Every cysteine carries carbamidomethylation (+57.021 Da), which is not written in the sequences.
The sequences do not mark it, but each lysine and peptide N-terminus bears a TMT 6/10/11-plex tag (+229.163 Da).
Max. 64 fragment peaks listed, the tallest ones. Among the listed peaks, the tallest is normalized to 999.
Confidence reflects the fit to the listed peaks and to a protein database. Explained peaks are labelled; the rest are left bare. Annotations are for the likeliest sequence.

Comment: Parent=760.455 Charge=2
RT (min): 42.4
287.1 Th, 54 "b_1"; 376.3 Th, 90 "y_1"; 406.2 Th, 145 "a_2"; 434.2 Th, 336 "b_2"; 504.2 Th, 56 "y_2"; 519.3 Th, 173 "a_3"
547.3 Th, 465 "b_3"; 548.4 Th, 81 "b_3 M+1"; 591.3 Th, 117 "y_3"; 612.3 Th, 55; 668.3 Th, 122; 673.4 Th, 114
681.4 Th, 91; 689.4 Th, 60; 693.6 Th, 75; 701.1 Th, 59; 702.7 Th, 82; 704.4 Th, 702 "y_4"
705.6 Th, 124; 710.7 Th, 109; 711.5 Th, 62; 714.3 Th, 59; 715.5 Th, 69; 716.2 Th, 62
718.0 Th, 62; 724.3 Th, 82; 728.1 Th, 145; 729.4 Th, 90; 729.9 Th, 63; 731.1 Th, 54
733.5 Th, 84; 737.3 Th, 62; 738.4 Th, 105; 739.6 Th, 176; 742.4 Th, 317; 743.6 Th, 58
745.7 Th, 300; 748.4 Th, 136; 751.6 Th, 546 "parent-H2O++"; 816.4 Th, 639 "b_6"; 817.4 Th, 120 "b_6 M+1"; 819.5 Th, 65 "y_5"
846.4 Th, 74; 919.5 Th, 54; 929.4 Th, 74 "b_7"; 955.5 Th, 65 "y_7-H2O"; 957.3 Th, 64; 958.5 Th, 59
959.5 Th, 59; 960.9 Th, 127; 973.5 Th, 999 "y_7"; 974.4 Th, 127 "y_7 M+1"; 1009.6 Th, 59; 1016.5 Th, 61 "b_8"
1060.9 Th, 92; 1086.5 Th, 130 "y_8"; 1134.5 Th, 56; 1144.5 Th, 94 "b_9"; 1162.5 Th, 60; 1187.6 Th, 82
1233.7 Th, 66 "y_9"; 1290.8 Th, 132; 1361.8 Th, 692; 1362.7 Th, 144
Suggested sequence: GFLPGDLSQK
Confidence: 0.99
Modifications: only the fixed ones | Chemical formula: C64[13C]8H116N14[15N]2O19 | Explained intensity: 53% | Backbone bonds with an ion: 8 of 9 | From protein: PhoH-like protein (ybeZ, P0A9K5) | Organism: Escherichia coli | Neutral mass: 1518.895 Da | Cleavage: one end was not made by the enzyme | Order taken from the database: P4-G5

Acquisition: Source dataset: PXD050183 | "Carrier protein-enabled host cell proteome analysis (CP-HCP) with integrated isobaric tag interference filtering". Organism(s): Escherichia coli. Sample conditions: strain: DH5-alpha; material: cell lysate digest; medium: LB broth. Protease: trypsin. Tandem mass spectra were obtained on Orbitrap Fusion by means of CID fragmentation. Low-resolution MS/MS; allow 0.5 m/z on fragment masses.